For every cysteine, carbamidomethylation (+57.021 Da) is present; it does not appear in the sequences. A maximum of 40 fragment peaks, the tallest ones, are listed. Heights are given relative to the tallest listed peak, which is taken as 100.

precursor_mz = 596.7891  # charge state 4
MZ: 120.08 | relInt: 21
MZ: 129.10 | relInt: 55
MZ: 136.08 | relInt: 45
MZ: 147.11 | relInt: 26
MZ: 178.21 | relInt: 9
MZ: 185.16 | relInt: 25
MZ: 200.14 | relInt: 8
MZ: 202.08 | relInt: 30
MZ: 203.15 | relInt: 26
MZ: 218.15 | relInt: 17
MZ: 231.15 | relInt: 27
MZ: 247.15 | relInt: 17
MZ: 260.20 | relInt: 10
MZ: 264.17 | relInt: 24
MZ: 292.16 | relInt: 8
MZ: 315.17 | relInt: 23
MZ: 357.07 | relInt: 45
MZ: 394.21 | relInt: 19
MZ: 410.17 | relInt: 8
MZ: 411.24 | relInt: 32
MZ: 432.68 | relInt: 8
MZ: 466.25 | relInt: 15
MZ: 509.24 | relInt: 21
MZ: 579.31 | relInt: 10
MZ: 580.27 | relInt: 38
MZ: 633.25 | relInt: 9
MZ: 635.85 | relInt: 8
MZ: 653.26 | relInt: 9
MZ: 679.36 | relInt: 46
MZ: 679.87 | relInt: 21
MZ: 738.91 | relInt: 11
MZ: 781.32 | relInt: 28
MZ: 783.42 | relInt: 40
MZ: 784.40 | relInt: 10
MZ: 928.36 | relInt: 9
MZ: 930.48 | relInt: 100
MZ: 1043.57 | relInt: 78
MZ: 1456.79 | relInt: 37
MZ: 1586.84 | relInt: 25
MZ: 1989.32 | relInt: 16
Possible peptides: {"YKDDMQM[Oxidation]VSNIIFSHNQVAK": "secure"}
Modified residues: oxidation on M7; Formula: C103H162N28O33S2; Theoretical neutral mass: 2383.1301 Da; Share of listed intensity explained: 60%; Bonds covered: 11 of 19; From protein: Acetyl-CoA carboxylase isoform X1 (LOC113498903, A0A7E5W2N9); Protein positions: 1045-1064; Protein's organism: Trichoplusia ni; Neutral mass: 2383.127 Da; Stretches of unproven order: Y1-K2, D3-M5, N10-I11, S14-V18
Identified fragments: y8 930.48 | y9 1043.57 | y1-H2O 129.10 | y12 2+ 679.36 | immonium Y 136.08 | y7 783.42 | y13 1456.79 | int SN 202.08 | b6 781.32 | y1 147.11 | a2 264.17 | int SNI 315.17 | immonium F 120.08 | y2 218.15 | b7 928.36 | b5 653.26 | y2-H2O 200.14 | b2 292.16 | y11 2+ 635.85

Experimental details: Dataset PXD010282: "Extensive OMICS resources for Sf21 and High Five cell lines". The study covers Spodoptera frugiperda and Trichoplusia ni. Digestion protease: trypsin. The peak lists were processed by MaxQuant, which moves fragments of known charge to their 1+ m/z.